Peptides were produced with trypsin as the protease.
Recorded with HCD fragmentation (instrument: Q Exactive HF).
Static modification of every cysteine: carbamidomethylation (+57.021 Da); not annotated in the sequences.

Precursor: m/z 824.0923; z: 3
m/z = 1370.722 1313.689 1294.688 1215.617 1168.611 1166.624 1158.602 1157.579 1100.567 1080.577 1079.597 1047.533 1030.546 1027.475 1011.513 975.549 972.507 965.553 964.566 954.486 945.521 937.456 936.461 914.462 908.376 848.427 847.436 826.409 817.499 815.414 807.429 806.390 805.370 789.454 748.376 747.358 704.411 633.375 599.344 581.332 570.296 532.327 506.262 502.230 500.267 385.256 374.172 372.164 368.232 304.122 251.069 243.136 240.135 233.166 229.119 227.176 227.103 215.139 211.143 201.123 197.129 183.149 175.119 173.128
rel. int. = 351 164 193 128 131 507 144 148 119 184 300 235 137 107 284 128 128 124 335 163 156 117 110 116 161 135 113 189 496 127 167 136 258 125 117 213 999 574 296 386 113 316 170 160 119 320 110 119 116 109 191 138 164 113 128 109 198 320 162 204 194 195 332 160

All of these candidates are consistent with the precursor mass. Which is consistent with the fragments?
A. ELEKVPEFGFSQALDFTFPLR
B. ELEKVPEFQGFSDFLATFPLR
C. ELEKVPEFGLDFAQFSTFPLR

B, that is, ELEKVPEFQGFSDFLATFPLR.

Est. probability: 99%
Annotation: 175.119 y1, 183.149 internal PL-CO, 197.129 internal VP, 211.143 internal PL, 215.139 a2, 227.103 internal PE, 243.136 b2, 368.232 y3-NH3, 374.172 internal PEF, 385.256 y3, 500.267 b4, 502.230 internal PEFQ, 532.327 y4, 570.296 b10-H2O^2, 581.332 b5-H2O, 599.344 b5, 633.375 y5, 704.411 y6, 807.429 b7-H2O, 817.499 y7, 936.461 y16^2, 954.486 b8-H2O, 964.566 y8, 972.507 b8, 1079.597 y9, 1100.567 b9, 1157.579 b10, 1166.624 y10, 1313.689 y11, 1370.722 y12